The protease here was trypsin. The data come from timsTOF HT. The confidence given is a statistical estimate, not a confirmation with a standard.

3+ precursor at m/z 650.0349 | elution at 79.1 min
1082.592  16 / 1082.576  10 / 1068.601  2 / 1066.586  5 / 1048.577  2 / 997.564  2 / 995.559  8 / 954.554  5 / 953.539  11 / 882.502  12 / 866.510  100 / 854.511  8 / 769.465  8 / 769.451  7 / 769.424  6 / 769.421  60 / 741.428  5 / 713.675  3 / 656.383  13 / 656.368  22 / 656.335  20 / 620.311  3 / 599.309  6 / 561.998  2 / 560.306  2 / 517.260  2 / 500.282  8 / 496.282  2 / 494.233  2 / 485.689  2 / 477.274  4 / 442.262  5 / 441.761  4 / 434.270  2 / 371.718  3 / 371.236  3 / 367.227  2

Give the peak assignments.
371.236 = y_3 +PVR | 500.282 = y_4 +E | 656.368 = y_6 +GV | 769.451 = y_7 +L | 866.510 = y_8 +P | 995.559 = y_9 +E | 1066.586 = y_10 +A | 599.309 = b_5 | 656.335 = b_6 +G | 769.421 = b_7 +I | 882.502 = b_8 +L | 441.761 = b_8++ | 953.539 = b_9 +A | 477.274 = b_9++ | 1082.576 = b_10 +E | 1048.577 = y_10-H2O | 741.428 = a_7 | 854.511 = a_8

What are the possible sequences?
REELAGILAEPLGVEPVR
Confidence: 0.99
Other possibilities: none

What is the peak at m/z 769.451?
Peak m/z 769.451 -> y_7: the last 7 residues (LGVEPVR), charge 1+.

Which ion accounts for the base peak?
Assignment for m/z 866.510: y_8, i.e. the last 8 residues (PLGVEPVR), charge 1+.

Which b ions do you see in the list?
b5, b6, b7, b8, b9 and b10.